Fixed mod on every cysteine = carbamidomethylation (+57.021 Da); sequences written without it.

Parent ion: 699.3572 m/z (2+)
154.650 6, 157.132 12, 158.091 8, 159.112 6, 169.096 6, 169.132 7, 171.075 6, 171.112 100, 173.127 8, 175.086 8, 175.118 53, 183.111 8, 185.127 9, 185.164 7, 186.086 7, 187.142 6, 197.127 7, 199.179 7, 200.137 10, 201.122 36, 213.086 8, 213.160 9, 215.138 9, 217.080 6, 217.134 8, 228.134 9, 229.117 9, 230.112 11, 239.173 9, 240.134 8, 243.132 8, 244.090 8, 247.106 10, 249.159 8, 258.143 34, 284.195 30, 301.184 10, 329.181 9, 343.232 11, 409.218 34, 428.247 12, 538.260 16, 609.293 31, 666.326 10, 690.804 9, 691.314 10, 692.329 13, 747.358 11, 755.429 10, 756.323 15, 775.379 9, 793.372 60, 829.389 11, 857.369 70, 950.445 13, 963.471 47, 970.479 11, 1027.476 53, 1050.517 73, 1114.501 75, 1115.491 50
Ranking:
1) VALSGLTM(ox)AESFR (confidence 0.99)
PTMs: oxidation on M8 | Elemental formula: C60H100N16O20S | Intensity explained: 69% | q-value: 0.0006 | Neutral mass: 1396.700 Da | Order taken from the database: V1-A2, S11-F12
What each peak is: 171.112 b2 | 1114.501 y10 | 1050.517 y10-CH4SO | 857.369 y7 | 793.372 y7-CH4SO | 1027.476 y9 | 175.118 y1 | 201.122 int(LS) | 409.218 y3 | 258.143 int(LSG) | 609.293 y5 | 284.195 b3 | 538.260 y4 | 756.323 y6 | 692.329 y6-CH4SO | 157.132 int(AL-CO) | 428.247 b5 | 970.479 y8 | 215.138 int(LT) | 185.127 int(AL) | 329.181 int(ALSG) | 183.111 int(LS-H2O) | 240.134 int(LSG-H2O) | 173.127 int(LS-CO) | 158.091 y1-NH3 | 197.127 int(LT-H2O) | 187.142 int(LT-CO) | 217.080 int(ES)

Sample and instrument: The digestion used trypsin. Spectrometer: Q Exactive.